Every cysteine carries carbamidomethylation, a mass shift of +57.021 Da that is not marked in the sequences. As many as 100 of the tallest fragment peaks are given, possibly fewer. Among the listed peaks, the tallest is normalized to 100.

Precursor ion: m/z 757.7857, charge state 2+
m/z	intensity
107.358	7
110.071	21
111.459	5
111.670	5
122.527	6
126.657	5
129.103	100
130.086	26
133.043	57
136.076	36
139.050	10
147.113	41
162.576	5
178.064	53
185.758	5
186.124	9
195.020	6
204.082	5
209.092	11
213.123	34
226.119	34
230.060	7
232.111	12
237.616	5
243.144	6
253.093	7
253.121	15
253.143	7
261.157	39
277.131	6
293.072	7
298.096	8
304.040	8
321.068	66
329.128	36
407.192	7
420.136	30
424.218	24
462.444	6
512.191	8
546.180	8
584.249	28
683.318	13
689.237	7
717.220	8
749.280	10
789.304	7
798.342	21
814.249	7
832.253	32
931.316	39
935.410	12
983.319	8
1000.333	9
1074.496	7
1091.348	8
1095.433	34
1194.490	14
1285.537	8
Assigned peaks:
mz,ion
147.11,y1
261.16,y2
424.22,y3
584.25,y4
683.32,y5
798.34,y6
935.41,y7
1095.43,y8
1194.49,y9
321.07,b2
420.14,b3
717.22,b5
832.25,b6
931.32,b7
1091.35,b8
546.18,b8++
129.10,y1-H2O
130.09,y1-NH3
243.14,y2-H2O
407.19,y3-NH3
814.25,b6-H2O
133.04,a1
293.07,a2
749.28,p-NH3++
253.09,internal HD
298.10,internal CH
512.19,internal VCHD
110.07,Imm-H
136.08,Imm-Y
Rank 1: CCVCHDVCYNK
Match probability: 99%
PTMs: only the fixed ones
Elemental formula: C59H91N19O20S4
Bonds covered: 9 of 10
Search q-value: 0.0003
Protein: Phospholipase A2-like central domain-containing protein (NEMVEDRAFT_v1g105508, A7S5K1)
Order taken from the database: none

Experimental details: The sample was sourced from Nematostella vectensis. Peptides were produced with trypsin as the protease. The measurements were made on Q Exactive. Peaks come from MaxQuant's processed lists, in which most multiply charged fragments are given as 1+.